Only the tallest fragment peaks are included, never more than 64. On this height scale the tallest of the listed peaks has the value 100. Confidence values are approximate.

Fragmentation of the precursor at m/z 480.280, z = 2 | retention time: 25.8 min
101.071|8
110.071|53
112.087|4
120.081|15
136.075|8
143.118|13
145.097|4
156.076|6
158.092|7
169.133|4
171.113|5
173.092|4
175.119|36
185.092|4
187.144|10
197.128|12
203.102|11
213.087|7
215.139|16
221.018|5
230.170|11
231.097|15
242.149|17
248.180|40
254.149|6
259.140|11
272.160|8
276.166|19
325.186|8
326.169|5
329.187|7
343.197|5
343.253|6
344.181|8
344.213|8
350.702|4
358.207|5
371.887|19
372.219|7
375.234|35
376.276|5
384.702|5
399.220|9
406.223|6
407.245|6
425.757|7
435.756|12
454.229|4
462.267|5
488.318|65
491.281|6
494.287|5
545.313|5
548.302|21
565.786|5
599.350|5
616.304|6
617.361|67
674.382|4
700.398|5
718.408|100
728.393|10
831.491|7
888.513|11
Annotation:
ion	m/z
a2	101.071
Imm-R-NH3	112.087
int GL-CO	143.118
y1-NH3	158.092
int GL	171.113
y1	175.119
int LT-CO	187.144
int LT-H2O	197.128
int TE-CO	203.102
int TE-H2O	213.087
int LT	215.139
int TE	231.097
b3	242.149
int GLT-H2O	254.149
y2-NH3	259.140
int GLT	272.160
y2	276.166
b4-H2O	325.186
int LTE-H2O	326.169
b4	343.197
int LTE	344.181
y6-H2O 2+	350.702
y3-NH3	358.207
y3	375.234
y7-H2O 2+	407.245
y8-H2O 2+	435.756
b5-H2O	454.229
y4	488.318
y5-H2O	599.350
y5	617.361
y6-H2O	700.398
y6	718.408
y7	831.491
y8	888.513
Proposed sequence: AGLTELVTR (confidence 0.99)
Share of listed intensity explained: 65%
Bonds covered: 8 of 8
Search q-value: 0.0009
Protein match: Chromosome partitioning protein ParA (DQK91_01730, A0A6P1ZQX6)
Organism: Oceanidesulfovibrio marinus
Residues whose order the peaks leave open: none

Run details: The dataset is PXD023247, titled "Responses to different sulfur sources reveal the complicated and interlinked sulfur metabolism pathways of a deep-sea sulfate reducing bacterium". Organism(s): Oceanidesulfovibrio marinus. Protein cleavage by trypsin. Mass spectrometer Q Exactive Plus, fragmentation HCD.